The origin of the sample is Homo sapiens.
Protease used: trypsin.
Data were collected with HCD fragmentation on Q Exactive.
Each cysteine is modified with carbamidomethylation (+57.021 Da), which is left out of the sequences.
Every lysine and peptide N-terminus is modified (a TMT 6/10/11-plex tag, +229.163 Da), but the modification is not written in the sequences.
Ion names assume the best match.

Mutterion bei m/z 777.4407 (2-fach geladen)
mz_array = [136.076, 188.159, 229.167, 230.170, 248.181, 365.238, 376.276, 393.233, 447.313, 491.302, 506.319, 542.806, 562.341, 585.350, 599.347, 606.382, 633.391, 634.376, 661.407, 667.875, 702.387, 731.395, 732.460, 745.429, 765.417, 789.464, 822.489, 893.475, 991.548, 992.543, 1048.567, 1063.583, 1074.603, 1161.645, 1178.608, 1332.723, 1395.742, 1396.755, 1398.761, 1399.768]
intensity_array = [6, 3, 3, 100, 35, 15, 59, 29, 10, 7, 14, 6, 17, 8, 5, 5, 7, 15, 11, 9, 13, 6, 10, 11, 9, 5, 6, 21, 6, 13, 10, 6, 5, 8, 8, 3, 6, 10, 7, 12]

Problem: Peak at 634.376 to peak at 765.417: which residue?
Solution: The peaks are 131.041 apart, matching methionine (M) with residue mass 131.040.

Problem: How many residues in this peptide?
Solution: Residue count: 10.

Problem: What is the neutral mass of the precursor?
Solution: Computed: 1552.867 Da. Method: (m/z − 1.00728) × 2.

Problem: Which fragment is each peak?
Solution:
  376.276 y(1)
  491.302 y(2)
  562.341 y(3)
  661.407 y(4)
  789.464 y(5)
  991.548 y(7)
  1048.567 y(8)
  1161.645 y(9)
  393.233 b(1)
  506.319 b(2)
  634.376 b(4)
  765.417 b(5)
  893.475 b(6)
  992.543 b(7)
  1063.583 b(8)
  1178.608 b(9)
  365.238 a(1)
  606.382 a(4)
  136.076 imm. Y
  230.170 whole tag

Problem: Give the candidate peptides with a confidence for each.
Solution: YLGAMQVADK
Assignment confidence: firm, 99%

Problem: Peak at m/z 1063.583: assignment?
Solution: You are looking at b(8) at m/z 1063.583, which corresponds to the first 8 residues (YLGAMQVA), charge 1+.

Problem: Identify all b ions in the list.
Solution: b1, b2, b4, b5, b6, b7, b8 and b9.

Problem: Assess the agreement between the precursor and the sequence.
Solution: The expected m/z is 777.4417, making the error -1.3 ppm.

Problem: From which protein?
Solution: Beta-catenin-like protein 1 (CTNNBL1, Q8WYA6), residues 448 to 457.